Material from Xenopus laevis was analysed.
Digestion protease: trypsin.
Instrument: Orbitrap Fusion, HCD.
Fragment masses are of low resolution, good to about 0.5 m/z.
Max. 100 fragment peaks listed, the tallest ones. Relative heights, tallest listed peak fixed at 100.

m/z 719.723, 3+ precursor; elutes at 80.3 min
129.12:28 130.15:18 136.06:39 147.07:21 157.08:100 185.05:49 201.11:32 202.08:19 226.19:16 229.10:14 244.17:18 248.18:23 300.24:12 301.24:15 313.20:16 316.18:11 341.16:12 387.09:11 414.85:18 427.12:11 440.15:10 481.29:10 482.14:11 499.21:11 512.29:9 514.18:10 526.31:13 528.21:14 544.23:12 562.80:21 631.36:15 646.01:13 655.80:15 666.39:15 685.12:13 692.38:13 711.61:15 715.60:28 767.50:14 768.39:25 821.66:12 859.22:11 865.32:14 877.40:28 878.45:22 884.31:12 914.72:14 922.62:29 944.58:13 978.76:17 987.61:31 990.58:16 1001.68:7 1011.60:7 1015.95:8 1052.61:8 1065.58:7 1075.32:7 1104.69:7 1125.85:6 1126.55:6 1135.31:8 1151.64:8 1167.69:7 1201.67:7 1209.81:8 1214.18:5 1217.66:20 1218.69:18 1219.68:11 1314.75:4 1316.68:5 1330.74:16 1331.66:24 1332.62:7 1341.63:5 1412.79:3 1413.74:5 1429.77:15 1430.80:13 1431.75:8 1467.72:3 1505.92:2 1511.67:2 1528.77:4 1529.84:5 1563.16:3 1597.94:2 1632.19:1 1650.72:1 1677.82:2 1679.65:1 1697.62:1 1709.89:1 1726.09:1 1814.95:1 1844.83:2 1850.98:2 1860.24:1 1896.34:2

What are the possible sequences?
ALENSNVVINLIGKEWETK (confidence 0.99)

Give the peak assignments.
129.12 -> y1-18, 147.07 -> y1, 157.08 -> a2, 185.05 -> b2, 248.18 -> y2, 528.21 -> b10(2+), 692.38 -> y5, 715.60 -> y12(2+), 865.32 -> y15(2+), 877.40 -> y7, 922.62 -> y16(2+), 990.58 -> y8, 1167.69 -> b11, 1217.66 -> y10, 1218.69 -> y10 M+1, 1330.74 -> y11, 1412.79 -> y12-17, 1429.77 -> y12, 1430.80 -> y12 M+1, 1528.77 -> y13